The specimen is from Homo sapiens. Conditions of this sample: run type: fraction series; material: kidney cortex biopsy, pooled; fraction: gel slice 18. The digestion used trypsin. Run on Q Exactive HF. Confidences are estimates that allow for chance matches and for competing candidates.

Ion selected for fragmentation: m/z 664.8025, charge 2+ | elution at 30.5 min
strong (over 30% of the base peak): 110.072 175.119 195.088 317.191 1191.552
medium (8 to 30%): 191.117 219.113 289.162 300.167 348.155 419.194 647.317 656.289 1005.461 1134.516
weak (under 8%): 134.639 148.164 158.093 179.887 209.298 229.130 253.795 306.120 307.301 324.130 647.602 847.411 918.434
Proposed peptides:
- HGESAW[Oxidation]NLENR (favoured, 70%)
Observed mass: 1327.590 Da
Ion assignments: 110.072 imm(H); 175.119 y1; 1191.552 y10; 195.088 b2; 289.162 y2; 656.289 precursor-NH3 2+; 1134.516 y9; 306.120 b3-H2O; 158.093 y1-NH3; 847.411 y6; 918.434 y7; 324.130 b3